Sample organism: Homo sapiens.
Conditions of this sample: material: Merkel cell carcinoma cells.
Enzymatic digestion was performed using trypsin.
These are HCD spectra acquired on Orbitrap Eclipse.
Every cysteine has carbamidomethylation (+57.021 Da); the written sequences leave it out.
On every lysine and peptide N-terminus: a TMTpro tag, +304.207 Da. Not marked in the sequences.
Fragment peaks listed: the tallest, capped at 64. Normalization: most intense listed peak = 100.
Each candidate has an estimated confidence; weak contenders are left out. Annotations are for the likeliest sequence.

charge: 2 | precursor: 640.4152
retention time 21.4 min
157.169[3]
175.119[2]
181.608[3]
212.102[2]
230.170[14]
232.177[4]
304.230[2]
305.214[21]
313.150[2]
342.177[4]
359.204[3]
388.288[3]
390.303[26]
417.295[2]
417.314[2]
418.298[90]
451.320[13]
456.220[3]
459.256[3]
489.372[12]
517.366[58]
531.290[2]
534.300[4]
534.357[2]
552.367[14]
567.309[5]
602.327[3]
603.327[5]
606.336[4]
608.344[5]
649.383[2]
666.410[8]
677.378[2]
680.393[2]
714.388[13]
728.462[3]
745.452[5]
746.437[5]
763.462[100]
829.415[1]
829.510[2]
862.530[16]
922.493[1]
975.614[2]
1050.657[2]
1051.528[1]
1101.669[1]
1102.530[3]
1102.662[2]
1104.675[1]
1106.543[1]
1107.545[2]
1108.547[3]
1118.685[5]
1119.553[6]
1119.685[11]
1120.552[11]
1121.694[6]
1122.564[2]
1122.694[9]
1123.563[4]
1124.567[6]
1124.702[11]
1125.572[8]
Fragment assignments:
y1 +K: 451.320
y5: 763.462
y6 +V: 862.530
b1 +L: 418.298
b2 +V: 517.366
b6: 829.510
y5-H2O: 745.452
y5-NH3: 746.437
a1: 390.303
a2: 489.372
int(GPG): 212.102
int(TGPG): 313.150
tag ion: 305.214
Candidate: LVTGPGK (confidence 0.40)
Observed mass: 1278.816 Da
Likely interfering peptide: FDLQNPSR (2+, m/z 640.85): y1 175.119, y3 359.204, b2 567.309, b3 680.393, y6 714.388, y7 829.415, b5 922.493